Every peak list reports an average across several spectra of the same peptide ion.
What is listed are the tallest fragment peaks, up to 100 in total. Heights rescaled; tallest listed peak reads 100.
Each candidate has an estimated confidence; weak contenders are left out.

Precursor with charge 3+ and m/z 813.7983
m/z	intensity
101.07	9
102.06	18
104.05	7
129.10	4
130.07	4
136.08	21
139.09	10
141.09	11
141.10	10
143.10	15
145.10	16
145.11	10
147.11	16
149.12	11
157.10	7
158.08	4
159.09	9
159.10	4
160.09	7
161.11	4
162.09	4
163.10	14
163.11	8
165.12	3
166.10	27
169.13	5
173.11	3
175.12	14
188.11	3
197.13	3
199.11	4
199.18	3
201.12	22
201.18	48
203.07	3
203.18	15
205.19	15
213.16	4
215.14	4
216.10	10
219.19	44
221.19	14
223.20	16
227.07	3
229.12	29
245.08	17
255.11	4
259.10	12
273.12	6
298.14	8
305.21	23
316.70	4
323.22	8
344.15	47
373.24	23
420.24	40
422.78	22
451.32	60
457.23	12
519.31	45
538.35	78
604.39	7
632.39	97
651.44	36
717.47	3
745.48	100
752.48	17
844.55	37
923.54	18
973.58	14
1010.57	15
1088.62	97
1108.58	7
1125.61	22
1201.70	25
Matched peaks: 451.32 [y1]; 538.35 [y2]; 651.44 [y3]; 752.48 [y4]; 923.54 [y6]; 1010.57 [y7]; 1125.61 [y8]; 420.24 [b1]; 519.31 [b2]; 632.39 [b3]; 745.48 [b4]; 844.55 [b5]; 973.58 [b6]; 1088.62 [b7]; 1201.70 [b8]; 1108.58 [y8-17]; 604.39 [a3]; 717.47 [a4]; 197.13 [internal TL-18]; 201.12 [internal LS]; 203.07 [internal DS]; 213.16 [internal VL]; 215.14 [internal TL]; 216.10 [internal NT]; 227.07 [internal ED-18]; 229.12 [internal VE]; 245.08 [internal ED]; 255.11 [internal GNT-18]; 273.12 [internal GNT]; 344.15 [internal VED]; 457.23 [internal IVED]; 102.06 [immonium E]; 305.21 [tag ion]
Best candidate: (itraq8)-DVLIVEDIIDSGNTLSK(itraq8)
Estimated probability: 0.99
PTMs: an iTRAQ 8-plex tag on the N-terminus and an iTRAQ 8-plex tag on K17; Theoretical neutral mass: 2438.3729 Da; Explained intensity: 65%; Bonds covered: 15 of 16

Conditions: The biological source of the sample is Escherichia coli. Tandem mass spectra were obtained by HCD.